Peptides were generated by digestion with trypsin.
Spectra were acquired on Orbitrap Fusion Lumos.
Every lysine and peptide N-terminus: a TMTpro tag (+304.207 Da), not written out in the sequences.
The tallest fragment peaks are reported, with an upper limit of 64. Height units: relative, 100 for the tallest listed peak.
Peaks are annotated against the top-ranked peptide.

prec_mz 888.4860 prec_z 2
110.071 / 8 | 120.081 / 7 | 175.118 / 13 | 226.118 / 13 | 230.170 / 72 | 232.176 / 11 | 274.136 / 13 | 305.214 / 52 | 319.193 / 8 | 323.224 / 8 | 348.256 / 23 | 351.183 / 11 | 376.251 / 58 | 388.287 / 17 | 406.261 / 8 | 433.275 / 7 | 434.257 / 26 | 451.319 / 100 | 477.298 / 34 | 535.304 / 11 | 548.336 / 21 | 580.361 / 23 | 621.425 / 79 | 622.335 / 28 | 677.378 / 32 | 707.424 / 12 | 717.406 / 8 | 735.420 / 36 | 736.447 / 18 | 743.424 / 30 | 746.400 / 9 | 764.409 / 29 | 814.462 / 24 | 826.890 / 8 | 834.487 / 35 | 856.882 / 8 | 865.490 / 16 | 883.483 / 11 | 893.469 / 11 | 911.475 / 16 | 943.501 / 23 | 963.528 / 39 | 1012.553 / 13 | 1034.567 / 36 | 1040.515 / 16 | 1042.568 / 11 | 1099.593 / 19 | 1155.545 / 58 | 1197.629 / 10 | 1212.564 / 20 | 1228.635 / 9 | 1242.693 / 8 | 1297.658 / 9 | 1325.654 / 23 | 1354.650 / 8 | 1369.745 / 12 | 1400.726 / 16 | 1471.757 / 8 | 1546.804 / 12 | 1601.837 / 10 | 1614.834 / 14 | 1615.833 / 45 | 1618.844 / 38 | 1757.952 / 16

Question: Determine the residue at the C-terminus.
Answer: It is lysine (K).

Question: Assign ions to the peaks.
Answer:
y1 451.32
y3 621.43
y4 736.45
y5 865.49
y6 1012.55
y7 1099.59
y8 1228.64
y10 1400.73
b1 376.25
b2 477.30
b3 548.34
b4 677.38
b5 764.41
b6 911.48
b7 1040.52
b8 1155.55
b9 1212.56
b10 1325.65
b5-H2O 746.40
b6-H2O 893.47
a1 348.26
a6 883.48
a10 1297.66
imm. F 120.08
whole tag 305.21

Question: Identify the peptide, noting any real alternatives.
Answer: ATAESFEDGLK (prob. 99%)

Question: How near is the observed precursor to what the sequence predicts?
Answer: The deviation from the calculated m/z of 888.4872 is -1.3 ppm.

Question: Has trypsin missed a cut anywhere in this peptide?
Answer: None were missed.